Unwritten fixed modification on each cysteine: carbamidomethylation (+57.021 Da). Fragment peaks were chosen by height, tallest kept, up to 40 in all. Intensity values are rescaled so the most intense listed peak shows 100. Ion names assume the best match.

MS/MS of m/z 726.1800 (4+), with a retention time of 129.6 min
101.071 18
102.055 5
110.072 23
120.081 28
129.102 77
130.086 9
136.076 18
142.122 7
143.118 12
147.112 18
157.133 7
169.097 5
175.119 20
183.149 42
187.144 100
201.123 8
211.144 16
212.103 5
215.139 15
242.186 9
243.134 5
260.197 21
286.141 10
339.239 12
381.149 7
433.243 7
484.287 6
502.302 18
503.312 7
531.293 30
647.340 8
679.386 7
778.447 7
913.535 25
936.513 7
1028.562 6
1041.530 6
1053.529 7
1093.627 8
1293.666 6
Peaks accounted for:
imm. Q	101.071
imm. E	102.055
imm. H	110.072
y1-H2O	129.102
y1-NH3	130.086
imm. Y	136.076
y1	147.112
a2	187.144
b2	215.139
y2-H2O	242.186
y2	260.197
int(PIK)	339.239
int(HQD)	381.149
int(PIKY)	502.302
y4	503.312
y11²⁺	647.340
y8	913.535
y9	1028.562
y11	1293.666
Peptide candidates:
1) TIPIKYPLKEIVVIHQDPEALKDIK picked at isotope +1 (90%)
Mods: none
Monoisotopic mass: 2899.6787 Da
Share of listed intensity explained: 62%
Source protein: Isoleucine--tRNA ligase, cytoplasmic (IARS1, P41252)
Position in protein: 840-864
Taxon: Homo sapiens
Order not shown by the fragments: T1-I2, P3-I14, H15-Q16, P18-L21, K22-D23

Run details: Origin (species): Homo sapiens. The sample: material: primary fibroblasts; treatment: untreated control; extract: nuclear protein fraction; method: LC-MS/MS Q Exactive, data-dependent, label-free. Digestion was done with trypsin. Fragmentation: HCD.